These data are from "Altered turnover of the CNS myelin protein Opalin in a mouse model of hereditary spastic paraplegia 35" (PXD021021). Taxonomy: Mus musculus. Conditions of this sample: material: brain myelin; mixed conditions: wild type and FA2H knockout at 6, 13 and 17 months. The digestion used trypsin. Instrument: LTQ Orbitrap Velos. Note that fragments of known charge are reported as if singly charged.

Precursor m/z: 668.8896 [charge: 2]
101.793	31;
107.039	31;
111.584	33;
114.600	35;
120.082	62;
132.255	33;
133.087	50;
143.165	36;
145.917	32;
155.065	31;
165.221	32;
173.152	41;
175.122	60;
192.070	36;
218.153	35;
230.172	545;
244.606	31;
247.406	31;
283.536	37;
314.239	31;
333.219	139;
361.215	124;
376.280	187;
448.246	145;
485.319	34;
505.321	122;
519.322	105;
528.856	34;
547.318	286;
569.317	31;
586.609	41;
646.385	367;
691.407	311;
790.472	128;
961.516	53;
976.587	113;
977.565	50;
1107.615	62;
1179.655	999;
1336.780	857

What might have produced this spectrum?
* [+229.1629]-MSVVWEK[+229.1629], 99%

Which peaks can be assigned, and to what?
y1 376.280; y2 505.321; y3 691.407; y4 790.472; y6 976.587; b1 361.215; b2 448.246; b3 547.318; b4 646.385; b6 961.516; a1 333.219; a3 519.322; precursor 1336.780; whole tag 230.172

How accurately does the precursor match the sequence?
Theoretical m/z = 668.8886, thus error = +1.5 ppm.